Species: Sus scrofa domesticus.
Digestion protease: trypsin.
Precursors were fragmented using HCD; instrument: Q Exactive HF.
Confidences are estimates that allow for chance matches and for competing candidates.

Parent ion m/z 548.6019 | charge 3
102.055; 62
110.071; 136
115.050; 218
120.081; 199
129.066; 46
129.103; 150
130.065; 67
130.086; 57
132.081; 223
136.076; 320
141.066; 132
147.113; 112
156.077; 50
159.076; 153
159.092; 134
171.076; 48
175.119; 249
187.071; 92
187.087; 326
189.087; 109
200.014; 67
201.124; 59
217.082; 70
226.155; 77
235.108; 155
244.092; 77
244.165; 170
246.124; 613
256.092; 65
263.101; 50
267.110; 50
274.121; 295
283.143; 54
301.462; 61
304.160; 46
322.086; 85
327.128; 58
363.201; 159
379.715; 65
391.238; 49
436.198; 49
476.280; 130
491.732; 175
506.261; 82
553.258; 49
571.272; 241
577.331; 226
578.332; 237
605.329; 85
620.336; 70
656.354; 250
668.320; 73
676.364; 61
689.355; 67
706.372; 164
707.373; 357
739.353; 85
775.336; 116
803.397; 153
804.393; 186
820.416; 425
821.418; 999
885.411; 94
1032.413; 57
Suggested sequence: KPTEDPANDAVDFPK, 90%
Formula: C72H110N18O26; Calculated monoisotopic mass: 1642.7839 Da; Intensity explained: 15%; Bond coverage: 9 of 14; Order taken from the database: K1-P2, T3-D5, A7-D9
Peaks accounted for: Imm-E 102.06, Imm-F 120.08, y1-H2O 129.10, y1-NH3 130.09, y1 147.11, b2 226.16, y2 244.17, y3 391.24, y4 506.26, b5-H2O 553.26, b5 571.27, y5 605.33, b6 668.32, y6 676.36